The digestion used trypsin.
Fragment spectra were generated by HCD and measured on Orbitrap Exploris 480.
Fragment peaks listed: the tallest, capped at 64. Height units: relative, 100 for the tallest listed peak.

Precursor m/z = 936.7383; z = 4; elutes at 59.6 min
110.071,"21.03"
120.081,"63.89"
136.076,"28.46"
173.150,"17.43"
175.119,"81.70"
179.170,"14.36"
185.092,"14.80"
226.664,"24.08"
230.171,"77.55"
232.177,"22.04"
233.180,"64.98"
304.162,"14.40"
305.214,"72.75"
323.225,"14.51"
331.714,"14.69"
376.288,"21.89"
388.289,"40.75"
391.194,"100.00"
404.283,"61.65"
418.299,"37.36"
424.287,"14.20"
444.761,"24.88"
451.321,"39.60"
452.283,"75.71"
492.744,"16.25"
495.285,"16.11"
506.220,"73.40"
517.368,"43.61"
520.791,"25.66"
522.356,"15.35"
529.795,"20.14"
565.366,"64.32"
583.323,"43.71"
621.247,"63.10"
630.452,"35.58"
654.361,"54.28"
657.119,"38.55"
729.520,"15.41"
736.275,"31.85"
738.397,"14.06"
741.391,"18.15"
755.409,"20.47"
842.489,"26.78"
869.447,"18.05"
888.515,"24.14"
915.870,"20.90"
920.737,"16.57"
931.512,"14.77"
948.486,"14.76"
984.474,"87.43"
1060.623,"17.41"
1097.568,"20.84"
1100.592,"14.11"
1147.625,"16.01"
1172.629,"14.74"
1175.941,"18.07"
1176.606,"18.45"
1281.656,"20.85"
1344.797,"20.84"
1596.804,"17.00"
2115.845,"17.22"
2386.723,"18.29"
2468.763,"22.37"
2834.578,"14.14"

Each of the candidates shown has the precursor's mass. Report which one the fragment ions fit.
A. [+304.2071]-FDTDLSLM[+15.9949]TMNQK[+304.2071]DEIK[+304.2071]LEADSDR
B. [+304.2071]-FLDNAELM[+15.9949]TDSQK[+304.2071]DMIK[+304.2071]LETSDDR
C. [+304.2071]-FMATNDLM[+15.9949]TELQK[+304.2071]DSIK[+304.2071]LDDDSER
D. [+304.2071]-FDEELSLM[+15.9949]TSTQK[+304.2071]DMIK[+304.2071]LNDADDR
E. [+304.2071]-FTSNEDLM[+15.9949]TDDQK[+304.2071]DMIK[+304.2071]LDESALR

Select C ([+304.2071]-FMATNDLM[+15.9949]TELQK[+304.2071]DSIK[+304.2071]LDDDSER).

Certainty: 99%
Fragment annotation: {"imm F": 120.081, "y_1": 175.119, "y_2": 304.162, "intact tag": 305.214, "y_3": 391.194, "a_1": 424.287, "b_1": 452.283, "y_4": 506.220, "b_2": 583.323, "y_5": 621.247, "b_3": 654.361, "y_6": 736.275, "y_10++": 741.391, "b_4": 755.409, "b_5": 869.447, "parent-CH4SO++++": 920.737, "b_6": 984.474, "b_7": 1097.568, "y_8": 1281.656, "y_11": 1596.804}